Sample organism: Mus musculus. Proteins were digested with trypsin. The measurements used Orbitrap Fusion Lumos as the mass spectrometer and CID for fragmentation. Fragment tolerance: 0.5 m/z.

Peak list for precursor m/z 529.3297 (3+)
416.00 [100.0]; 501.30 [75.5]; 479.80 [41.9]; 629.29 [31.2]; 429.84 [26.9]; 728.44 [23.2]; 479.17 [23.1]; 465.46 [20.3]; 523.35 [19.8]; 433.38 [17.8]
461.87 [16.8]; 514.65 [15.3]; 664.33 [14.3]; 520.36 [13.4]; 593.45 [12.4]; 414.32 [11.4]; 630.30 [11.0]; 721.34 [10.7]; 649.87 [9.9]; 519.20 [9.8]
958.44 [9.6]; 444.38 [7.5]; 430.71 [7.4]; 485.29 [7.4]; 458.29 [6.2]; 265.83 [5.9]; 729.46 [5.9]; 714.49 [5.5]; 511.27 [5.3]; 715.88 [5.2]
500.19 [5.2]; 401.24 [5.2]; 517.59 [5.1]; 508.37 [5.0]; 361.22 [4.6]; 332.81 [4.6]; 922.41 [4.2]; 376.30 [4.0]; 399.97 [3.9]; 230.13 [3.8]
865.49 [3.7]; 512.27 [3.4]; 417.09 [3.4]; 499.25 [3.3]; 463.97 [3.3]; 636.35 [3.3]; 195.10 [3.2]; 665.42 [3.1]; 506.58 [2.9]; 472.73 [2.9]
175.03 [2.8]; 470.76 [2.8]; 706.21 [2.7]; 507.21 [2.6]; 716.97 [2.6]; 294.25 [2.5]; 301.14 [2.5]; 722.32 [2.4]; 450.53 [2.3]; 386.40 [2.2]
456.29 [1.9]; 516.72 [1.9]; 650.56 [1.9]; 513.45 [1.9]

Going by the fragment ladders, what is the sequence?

The uncharged mass of the precursor at m/z 529.3297 (3+) is 1584.967 Da.

y fragments, read from the C-terminus, starting with one water and one proton (19.018):
y1 175.03: +156.01 = R
y3 401.24: +226.21 = a gap that fits E + P, or L/I + L/I (order open)
y5 629.29: +228.05 = a gap that fits D + L/I, or E + V, or M + P, or N + N (order open)
y6 728.44: +99.15 = V
y7 865.49: +137.05 = H
y8 922.41: +56.92 = G
Spacing between the final y ion and MH+: 663.56 = an unassigned stretch

b series, reading in from the N-terminus, initial value a proton (1.007):
b1 301.14: +300.13 = A with the terminal +229.16
b2 414.32: +113.18 = L/I
b4 664.33: +250.01 = a gap that fits H + L/I, or S + Y (order open)
b5 721.34: +57.01 = G

That gives (tmt)-AL{250.01}GHV{228.05}{226.21}R; these steps do not settle the rest. Each L may be isoleucine.

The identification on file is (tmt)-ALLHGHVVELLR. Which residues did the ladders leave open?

250.01: LH, 250.143 by calculation
228.05: VE, 228.111 by calculation
226.21: LL, 226.168 by calculation
Its calculated mass is 1584.967 Da, and the precursor gives 1584.967.

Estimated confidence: 0.99
Annotated peaks: {"629.29": "y5", "429.84": "b6²⁺", "728.44": "y6", "479.17": "b7²⁺", "523.35": "parent-H2O³⁺", "433.38": "y7²⁺", "461.87": "y8²⁺", "664.33": "b4", "593.45": "b9²⁺", "414.32": "b2", "630.30": "y5+i", "721.34": "b5", "649.87": "b10²⁺", "729.46": "y6+i", "401.24": "y3", "361.22": "b5²⁺", "922.41": "y8", "865.49": "y7", "499.25": "a3", "636.35": "a4", "665.42": "b4+i", "175.03": "y1", "301.14": "b1", "722.32": "b5+i"}